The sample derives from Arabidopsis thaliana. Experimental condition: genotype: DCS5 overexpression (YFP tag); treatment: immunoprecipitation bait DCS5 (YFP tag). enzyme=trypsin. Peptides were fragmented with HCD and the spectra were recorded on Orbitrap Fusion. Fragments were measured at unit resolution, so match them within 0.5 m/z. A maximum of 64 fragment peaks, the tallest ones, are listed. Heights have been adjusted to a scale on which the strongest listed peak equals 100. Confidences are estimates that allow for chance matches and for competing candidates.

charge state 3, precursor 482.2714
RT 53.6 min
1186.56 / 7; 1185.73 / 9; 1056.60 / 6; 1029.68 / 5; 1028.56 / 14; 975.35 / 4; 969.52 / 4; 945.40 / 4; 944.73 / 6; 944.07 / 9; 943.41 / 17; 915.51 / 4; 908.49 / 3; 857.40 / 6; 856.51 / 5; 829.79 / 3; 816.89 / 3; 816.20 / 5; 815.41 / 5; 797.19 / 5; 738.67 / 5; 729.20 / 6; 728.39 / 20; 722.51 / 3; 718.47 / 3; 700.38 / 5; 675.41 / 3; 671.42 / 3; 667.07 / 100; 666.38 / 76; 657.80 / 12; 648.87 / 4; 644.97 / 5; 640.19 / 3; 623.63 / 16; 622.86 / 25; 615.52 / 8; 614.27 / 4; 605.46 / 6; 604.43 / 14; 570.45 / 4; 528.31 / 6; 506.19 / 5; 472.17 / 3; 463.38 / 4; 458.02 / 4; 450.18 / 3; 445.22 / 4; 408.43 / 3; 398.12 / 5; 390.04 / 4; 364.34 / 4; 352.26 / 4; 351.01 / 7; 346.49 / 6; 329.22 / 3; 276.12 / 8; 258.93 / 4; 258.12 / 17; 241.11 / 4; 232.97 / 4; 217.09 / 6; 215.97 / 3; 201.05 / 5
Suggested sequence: ISIREEISQIEK [0.99]
Modified residues: none
Elemental formula: C62H109N17O22
Precursor neutral mass: 1443.792 Da
Termini: one end was not made by the enzyme
Order not shown by the fragments: I3-E6, S8-Q9, E11-K12
Peak assignments:
  201.05 b2
  258.12 y2-H2O
  276.12 y2
  604.43 y5
  605.46 y5 isotope
  622.86 y10++
  657.80 y11-H2O++ or y11-NH3++
  666.38 y11++
  728.39 b6
  729.20 b6 isotope
  1028.56 a9
  1056.60 b9